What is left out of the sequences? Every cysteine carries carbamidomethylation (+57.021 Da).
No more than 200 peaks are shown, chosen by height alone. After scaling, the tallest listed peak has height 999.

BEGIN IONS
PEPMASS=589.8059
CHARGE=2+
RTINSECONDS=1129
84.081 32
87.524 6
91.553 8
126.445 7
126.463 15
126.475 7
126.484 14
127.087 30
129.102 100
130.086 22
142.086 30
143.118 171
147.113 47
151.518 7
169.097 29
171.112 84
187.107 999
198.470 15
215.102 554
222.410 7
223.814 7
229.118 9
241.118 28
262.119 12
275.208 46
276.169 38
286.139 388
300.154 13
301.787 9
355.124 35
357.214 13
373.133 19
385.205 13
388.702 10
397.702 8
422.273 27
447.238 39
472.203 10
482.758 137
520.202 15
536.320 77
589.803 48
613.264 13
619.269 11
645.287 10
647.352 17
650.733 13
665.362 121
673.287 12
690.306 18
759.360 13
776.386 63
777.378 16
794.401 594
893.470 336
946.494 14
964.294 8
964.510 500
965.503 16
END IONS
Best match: DVAVEENFKK, probability 0.99
Chemical formula: C52H83N13O18; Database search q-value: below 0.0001; From protein: CN hydrolase domain-containing protein (SMACR_00672, A0A8S8ZY78); Location: 16-25; Organism: Sordaria macrospora; Neutral mass: 1177.597 Da
Assigned peaks: 147.113 is y1 | 275.208 is y2 | 422.273 is y3 | 536.320 is y4 | 665.362 is y5 | 794.401 is y6 | 397.702 is y6++ | 893.470 is y7 | 447.238 is y7++ | 964.510 is y8 | 482.758 is y8++ | 215.102 is b2 | 286.139 is b3 | 385.205 is b4 | 129.102 is y1-H2O | 130.086 is y1-NH3 | 647.352 is y5-H2O | 776.386 is y6-H2O | 777.378 is y6-NH3 | 388.702 is y6-H2O++ | 946.494 is y8-H2O | 187.107 is a2 | 357.214 is a4 | 589.803 is precursor++ | 143.118 is VA-CO internal | 171.112 is VA internal | 229.118 is VE internal | 262.119 is NF internal | 276.169 is FK internal | 300.154 is AVE internal | 355.124 is EEN-H2O internal | 373.133 is EEN internal | 472.203 is VEEN internal | 520.202 is EENF internal | 84.081 is imm(K-NH3)

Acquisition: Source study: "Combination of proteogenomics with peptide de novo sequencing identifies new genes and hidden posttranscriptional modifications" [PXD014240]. The biological source of the sample is Sordaria macrospora. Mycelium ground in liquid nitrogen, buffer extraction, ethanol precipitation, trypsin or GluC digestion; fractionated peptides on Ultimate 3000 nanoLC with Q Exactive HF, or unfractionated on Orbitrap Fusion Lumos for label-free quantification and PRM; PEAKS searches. The protein sample was treated with trypsin for digestion.